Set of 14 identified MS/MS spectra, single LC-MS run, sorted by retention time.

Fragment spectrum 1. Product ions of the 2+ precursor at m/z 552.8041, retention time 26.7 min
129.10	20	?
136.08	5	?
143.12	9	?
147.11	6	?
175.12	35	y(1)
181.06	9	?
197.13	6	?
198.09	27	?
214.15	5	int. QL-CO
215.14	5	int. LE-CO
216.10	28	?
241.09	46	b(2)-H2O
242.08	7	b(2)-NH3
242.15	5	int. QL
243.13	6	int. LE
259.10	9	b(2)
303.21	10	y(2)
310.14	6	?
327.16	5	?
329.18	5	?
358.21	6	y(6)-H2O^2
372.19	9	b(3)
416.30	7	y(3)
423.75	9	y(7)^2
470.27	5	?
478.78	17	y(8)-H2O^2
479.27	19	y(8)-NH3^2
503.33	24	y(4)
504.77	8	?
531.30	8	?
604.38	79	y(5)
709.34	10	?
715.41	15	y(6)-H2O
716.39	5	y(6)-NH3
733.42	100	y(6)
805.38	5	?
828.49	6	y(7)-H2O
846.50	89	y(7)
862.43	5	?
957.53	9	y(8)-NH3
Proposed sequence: [+43.0058]-SQLETSLKR, near certain, 99%
Modified residues: carbamylation on the N-terminus | Chemical formula: C45H81N15O17 | Theoretical neutral mass: 1103.5935 Da | Residues whose order the peaks leave open: S1-Q2

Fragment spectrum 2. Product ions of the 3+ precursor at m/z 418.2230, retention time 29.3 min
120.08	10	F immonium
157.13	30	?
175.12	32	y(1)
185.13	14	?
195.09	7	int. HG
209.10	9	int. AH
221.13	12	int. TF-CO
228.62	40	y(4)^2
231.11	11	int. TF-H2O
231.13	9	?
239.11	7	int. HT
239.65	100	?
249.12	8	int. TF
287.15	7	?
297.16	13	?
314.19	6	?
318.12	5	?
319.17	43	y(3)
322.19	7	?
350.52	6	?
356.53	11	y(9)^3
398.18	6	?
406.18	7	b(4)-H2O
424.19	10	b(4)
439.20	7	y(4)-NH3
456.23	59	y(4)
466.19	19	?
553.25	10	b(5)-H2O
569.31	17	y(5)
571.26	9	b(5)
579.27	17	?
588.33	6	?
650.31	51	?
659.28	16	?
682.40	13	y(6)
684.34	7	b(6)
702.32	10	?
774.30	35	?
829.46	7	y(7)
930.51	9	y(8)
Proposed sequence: [+43.0058]-AAHTFLIHGSR, near certain, 99%
Modified residues: carbamylation on the N-terminus | Chemical formula: C55H85N19O15 | Theoretical neutral mass: 1251.6473 Da | Organism: Homo sapiens | Residues whose order the peaks leave open: A1-A2, G9-S10

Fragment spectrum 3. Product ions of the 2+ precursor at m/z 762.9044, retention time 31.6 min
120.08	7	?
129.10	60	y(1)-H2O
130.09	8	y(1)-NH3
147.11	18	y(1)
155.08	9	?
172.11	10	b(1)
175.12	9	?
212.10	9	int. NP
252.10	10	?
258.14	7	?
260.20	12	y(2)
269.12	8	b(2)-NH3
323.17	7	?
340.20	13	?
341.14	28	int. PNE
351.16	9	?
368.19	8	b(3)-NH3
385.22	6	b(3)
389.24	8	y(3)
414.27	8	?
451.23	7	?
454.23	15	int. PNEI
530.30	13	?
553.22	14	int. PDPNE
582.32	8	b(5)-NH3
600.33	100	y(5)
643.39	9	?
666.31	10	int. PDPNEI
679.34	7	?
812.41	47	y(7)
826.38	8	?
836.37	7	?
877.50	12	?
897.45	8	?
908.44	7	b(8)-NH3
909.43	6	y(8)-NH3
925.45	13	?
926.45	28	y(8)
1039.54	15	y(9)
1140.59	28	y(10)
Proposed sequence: [+43.0058]-KNVTLNPDPNEIK, near certain, 99%
Modified residues: carbamylation on the N-terminus | Chemical formula: C65H109N19O23 | Theoretical neutral mass: 1523.7944 Da | Organism: Homo sapiens | Residues whose order the peaks leave open: N2-V3, P7-D8, P9-N10

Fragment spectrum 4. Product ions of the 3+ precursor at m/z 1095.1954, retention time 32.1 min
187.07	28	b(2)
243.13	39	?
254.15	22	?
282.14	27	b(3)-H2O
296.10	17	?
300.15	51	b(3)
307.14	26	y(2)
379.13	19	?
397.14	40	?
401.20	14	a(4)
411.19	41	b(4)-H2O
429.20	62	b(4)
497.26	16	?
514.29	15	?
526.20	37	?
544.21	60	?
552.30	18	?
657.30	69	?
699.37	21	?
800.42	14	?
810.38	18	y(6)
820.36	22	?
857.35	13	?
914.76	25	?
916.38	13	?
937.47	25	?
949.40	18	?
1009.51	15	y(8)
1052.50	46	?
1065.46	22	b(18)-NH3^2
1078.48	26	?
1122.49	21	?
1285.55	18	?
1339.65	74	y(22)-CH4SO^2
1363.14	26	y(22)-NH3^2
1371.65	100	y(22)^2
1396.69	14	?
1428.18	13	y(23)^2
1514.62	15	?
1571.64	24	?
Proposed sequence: EGLELPEDEEEKKKM[+15.9949]EESKAKFENLC[+57.0215]K, very likely, 90%
Modified residues: oxidation on M15 and carbamidomethylation on C26 | Chemical formula: C139H227N35O52S2 | Theoretical neutral mass: 3282.5636 Da | Organism: Homo sapiens | Residues whose order the peaks leave open: E1-G2, P6-K19, A20-K21, F22-L25, C26-K27

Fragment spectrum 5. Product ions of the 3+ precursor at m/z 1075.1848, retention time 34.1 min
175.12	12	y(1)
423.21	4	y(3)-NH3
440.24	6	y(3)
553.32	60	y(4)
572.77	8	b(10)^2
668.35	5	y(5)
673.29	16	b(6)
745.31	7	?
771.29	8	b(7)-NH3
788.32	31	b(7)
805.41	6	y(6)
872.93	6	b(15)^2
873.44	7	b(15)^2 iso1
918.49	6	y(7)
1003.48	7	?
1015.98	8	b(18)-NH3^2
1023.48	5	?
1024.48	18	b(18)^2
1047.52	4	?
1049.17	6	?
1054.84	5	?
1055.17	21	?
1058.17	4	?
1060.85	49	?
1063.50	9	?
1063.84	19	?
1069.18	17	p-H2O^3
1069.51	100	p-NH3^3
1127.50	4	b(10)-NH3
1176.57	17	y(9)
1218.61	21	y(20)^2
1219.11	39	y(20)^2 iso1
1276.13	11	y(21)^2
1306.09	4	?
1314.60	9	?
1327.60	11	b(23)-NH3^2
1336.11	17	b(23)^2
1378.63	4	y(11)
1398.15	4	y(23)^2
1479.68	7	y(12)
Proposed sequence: [+43.0058]-SAAREDDSIRPFKVETSDEEIHDLHQR, near certain, 99%
Modified residues: carbamylation on the N-terminus | Chemical formula: C134H211N43O50 | Theoretical neutral mass: 3222.5290 Da | Organism: Homo sapiens | Residues whose order the peaks leave open: S1-R4, E5-D6, S8-R10, P11-E15, S17-D18, H25-Q26

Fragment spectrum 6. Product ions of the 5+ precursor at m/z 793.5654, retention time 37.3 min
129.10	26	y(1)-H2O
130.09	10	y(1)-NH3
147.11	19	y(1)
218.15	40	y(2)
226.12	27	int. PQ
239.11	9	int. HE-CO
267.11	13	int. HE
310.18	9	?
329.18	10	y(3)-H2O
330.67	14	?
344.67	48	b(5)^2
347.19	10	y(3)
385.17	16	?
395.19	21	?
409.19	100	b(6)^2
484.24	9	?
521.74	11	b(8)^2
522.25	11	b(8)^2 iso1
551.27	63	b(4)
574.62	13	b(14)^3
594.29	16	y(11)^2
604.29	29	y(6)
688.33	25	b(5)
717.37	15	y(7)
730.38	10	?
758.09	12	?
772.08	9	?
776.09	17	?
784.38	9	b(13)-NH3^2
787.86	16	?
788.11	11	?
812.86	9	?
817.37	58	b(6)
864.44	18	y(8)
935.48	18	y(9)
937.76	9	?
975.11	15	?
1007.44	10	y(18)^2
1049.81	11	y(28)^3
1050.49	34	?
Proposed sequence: [+43.0058]-DRVHHEPQLSDKVHNDAQSFDYDHDAFLGAEEAK, very likely, 90%
Modified residues: carbamylation on the N-terminus | Chemical formula: C170H247N51O60 | Theoretical neutral mass: 3962.7844 Da | Organism: Homo sapiens | Residues whose order the peaks leave open: D1-H4, P7-Q8, L9-H14, N15-D16, A17-D23, H24-D25, G29-E31

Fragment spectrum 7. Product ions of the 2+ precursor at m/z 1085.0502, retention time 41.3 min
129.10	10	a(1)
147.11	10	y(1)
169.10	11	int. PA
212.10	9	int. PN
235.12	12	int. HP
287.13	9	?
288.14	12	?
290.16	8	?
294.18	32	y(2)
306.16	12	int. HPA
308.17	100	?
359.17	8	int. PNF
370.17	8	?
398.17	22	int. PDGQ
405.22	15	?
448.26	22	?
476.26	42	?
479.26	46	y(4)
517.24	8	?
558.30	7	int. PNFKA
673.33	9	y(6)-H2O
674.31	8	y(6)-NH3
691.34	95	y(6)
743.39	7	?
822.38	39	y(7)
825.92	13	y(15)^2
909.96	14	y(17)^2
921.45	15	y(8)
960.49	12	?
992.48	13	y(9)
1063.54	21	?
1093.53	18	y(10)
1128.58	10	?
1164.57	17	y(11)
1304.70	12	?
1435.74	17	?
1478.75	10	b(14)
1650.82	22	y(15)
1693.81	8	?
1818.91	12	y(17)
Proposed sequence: [+43.0058]-IGHPAPNFKATAVMPDGQFK, very likely, 95%; else IGHPAPNFK[+43.0058]ATAVMPDGQFK, long shot, 5%
Localization is not certain.
Modified residues: carbamylation on the N-terminus | Chemical formula: C98H149N27O27S | Theoretical neutral mass: 2168.0837 Da | Organism: Homo sapiens | Residues whose order the peaks leave open: I1-H3, P4-A5, P6-K9, P15-D16, G17-Q18

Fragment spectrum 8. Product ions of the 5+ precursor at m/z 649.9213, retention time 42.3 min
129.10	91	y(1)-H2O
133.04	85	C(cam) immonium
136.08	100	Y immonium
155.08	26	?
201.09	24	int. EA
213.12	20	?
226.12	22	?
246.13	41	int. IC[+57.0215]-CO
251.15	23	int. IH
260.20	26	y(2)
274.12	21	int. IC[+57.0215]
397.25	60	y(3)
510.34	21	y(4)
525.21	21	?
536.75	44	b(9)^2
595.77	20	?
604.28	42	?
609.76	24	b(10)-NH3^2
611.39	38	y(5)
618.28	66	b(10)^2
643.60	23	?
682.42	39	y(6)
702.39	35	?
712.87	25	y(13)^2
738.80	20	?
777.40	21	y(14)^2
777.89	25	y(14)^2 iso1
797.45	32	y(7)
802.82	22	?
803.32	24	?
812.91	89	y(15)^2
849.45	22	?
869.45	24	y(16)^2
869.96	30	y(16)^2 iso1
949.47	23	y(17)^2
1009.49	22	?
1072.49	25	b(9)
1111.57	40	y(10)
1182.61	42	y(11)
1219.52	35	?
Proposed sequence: [+43.0058]-KVDKNDEAEYIC[+57.0215]IAENKAGEQDATIHLK, near certain, 99%
Modified residues: carbamylation on the N-terminus and carbamidomethylation on C12 | Chemical formula: C137H221N39O50S | Theoretical neutral mass: 3244.5670 Da | Organism: Homo sapiens | Residues whose order the peaks leave open: K1-E9, N16-K17, G19-Q21, L27-K28

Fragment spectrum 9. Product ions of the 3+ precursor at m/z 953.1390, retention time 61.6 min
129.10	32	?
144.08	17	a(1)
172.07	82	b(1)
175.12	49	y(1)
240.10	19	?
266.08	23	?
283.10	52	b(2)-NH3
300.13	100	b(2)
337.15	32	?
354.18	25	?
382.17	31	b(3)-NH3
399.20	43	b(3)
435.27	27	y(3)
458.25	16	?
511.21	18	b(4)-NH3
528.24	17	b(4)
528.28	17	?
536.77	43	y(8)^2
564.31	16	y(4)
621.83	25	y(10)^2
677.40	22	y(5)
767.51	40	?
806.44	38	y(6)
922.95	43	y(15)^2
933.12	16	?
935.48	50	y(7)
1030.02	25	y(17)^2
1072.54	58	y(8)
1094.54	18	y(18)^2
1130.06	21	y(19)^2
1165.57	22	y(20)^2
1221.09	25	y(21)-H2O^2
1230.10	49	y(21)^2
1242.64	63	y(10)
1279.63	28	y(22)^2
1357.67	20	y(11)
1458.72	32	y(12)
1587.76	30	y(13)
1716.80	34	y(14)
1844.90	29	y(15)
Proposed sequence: [+43.0058]-QQVEAAETIKEETDGLHEELEFIR, near certain, 99%
Modified residues: carbamylation on the N-terminus | Chemical formula: C122H193N33O46 | Theoretical neutral mass: 2856.3777 Da | Organism: Homo sapiens | Residues whose order the peaks leave open: T8-I9, G15-L16, F22-I23

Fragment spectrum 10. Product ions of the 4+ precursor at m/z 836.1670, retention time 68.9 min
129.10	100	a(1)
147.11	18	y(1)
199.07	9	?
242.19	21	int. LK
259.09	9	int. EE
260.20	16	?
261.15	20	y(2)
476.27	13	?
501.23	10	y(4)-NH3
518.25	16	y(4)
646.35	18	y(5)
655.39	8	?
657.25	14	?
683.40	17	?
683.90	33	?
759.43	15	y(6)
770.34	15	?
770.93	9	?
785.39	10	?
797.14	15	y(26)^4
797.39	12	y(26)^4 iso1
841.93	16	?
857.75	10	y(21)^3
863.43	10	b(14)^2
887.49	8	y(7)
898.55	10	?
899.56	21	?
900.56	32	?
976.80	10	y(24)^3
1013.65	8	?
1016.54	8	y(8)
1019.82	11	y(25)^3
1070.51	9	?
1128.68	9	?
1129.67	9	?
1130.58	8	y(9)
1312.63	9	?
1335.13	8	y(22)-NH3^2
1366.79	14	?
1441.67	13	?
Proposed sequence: [+43.0058]-LKEEIDLLNRDLDDIEDENEQLKQENK, very likely, 90%
Modified residues: carbamylation on the N-terminus | Chemical formula: C139H229N39O56 | Theoretical neutral mass: 3340.6270 Da | Organism: Homo sapiens | Residues whose order the peaks leave open: E4-D6, L7-D14, I15-E18, Q24-E25

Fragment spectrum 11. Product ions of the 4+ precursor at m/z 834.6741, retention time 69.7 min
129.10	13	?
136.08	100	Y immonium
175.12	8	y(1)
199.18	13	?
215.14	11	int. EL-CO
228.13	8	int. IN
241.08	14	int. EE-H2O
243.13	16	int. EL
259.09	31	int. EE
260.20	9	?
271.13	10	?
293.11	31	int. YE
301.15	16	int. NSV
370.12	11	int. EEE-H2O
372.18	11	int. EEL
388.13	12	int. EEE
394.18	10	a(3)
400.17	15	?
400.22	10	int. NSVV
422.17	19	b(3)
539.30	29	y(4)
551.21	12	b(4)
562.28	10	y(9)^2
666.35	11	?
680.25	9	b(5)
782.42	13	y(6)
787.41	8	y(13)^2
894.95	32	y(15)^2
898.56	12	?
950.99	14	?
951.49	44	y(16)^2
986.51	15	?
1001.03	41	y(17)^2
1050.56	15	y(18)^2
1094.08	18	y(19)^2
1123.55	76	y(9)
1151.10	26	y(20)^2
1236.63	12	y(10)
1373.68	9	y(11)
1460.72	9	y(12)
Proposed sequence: [-17.0265]-QFYEEELINSVVISQLSHIPEDKDHQVR, near certain, 99%
Modified residues: cyclisation to pyroglutamate on the N-terminus | Chemical formula: C148H227N39O49 | Theoretical neutral mass: 3334.6470 Da | Organism: Homo sapiens | Residues whose order the peaks leave open: Q1-Y3, E6-I8, S14-Q15, P20-D22, K23-D24, H25-V27

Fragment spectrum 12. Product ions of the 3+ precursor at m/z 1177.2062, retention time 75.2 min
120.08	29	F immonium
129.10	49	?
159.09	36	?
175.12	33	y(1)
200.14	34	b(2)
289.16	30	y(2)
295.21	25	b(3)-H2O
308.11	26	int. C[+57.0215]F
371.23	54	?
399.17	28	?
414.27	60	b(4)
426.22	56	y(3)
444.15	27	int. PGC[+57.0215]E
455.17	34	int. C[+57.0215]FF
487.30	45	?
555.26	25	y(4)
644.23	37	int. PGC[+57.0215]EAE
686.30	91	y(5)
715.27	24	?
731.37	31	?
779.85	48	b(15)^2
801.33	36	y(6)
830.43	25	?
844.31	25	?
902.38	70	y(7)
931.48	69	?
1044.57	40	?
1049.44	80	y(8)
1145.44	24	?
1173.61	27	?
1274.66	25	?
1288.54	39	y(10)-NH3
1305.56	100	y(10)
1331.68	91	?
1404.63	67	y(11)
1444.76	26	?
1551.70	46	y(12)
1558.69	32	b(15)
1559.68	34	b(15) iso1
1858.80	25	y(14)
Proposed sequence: AKLTPGC[+57.0215]EAEAETEAIC[+57.0215]FFVQQFTDMEHNR, near certain, 99%
Modified residues: carbamidomethylation on C7 and carbamidomethylation on C17 | Chemical formula: C151H229N41O51S3 | Theoretical neutral mass: 3528.5748 Da | Organism: Homo sapiens | Residues whose order the peaks leave open: A1-K2, L3-T4, P5-A15, C17-F18

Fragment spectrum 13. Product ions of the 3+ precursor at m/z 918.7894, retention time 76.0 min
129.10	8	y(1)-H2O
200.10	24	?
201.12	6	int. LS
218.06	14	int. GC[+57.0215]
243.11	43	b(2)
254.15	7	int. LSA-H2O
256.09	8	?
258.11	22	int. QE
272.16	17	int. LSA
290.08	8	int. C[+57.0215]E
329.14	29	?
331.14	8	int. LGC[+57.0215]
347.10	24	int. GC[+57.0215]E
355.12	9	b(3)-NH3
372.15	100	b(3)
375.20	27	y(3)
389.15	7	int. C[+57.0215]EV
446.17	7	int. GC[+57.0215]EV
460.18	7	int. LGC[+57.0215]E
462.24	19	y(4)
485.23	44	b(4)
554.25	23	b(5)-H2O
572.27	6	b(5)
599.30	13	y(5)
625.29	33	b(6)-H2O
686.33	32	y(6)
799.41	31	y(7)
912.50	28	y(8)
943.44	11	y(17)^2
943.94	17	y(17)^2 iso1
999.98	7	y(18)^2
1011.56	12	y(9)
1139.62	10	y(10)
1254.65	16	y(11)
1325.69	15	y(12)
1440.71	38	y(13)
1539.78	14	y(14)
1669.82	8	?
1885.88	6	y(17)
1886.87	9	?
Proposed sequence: [+43.0058]-AQELSALLGC[+57.0215]EVDADQVILSHSPMK, near certain, 99%
Modified residues: carbamylation on the N-terminus and carbamidomethylation on C10 | Chemical formula: C116H192N32O41S2 | Theoretical neutral mass: 2753.3364 Da | Organism: Homo sapiens | Residues whose order the peaks leave open: A1-Q2, A6-L7, G9-E11, P23-K25

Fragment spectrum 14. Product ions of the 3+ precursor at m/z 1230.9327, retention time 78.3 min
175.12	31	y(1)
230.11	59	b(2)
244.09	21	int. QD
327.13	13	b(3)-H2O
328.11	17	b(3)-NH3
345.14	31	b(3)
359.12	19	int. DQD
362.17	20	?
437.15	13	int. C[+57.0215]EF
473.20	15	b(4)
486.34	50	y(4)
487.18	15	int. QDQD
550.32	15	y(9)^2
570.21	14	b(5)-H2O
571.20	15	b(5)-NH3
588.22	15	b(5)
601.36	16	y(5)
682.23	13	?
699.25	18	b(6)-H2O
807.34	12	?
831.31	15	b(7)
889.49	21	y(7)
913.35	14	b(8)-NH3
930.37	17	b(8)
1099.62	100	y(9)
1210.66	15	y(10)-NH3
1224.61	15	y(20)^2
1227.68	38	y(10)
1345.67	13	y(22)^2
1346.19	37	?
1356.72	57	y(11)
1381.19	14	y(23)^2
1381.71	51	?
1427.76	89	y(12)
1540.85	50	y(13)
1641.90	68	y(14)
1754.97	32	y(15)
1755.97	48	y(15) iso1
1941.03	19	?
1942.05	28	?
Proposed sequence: TQDQDENVALEAC[+57.0215]EFWLTLAEQPIC[+57.0215]KDVLVR, near certain, 99%
Modified residues: carbamidomethylation on C13 and carbamidomethylation on C25 | Chemical formula: C160H252N42O54S2 | Theoretical neutral mass: 3689.7705 Da | Organism: Homo sapiens | Residues whose order the peaks leave open: T1-Q2, E6-N7, L10-E11, A12-W16, P23-I24, C25-K26, V28-V30

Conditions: The analysed material came from Homo sapiens. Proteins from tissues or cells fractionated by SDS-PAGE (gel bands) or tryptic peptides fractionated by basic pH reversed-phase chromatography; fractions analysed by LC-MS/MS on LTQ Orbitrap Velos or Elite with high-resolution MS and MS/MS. Sample details: clinical group: histologically normal; time: fetal; material: testis; extract: basic reversed-phase peptide fractionation; method: basic reversed-phase fractionation, LTQ Orbitrap Elite; fraction: 28. The proteins were cleaved with trypsin. Fragmentation used: HCD.